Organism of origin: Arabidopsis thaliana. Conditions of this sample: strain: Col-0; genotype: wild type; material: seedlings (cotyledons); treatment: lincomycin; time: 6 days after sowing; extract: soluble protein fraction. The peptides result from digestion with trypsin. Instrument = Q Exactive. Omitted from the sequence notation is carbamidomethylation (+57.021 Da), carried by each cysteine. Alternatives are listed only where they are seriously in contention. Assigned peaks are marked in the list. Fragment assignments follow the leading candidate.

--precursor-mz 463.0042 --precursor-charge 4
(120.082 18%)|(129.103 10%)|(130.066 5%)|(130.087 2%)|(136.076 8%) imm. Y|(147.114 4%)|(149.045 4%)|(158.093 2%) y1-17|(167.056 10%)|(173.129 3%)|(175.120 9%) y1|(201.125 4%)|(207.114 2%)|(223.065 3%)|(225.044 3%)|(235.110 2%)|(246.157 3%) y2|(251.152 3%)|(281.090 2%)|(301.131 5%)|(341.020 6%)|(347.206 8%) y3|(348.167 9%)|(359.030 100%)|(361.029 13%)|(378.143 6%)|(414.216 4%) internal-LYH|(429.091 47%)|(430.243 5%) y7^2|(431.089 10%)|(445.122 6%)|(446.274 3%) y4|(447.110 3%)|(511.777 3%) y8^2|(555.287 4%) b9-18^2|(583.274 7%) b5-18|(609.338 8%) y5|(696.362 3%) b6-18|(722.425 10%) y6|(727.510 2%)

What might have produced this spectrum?
EEVKDILYHLYVTAR
Certainty: 0.99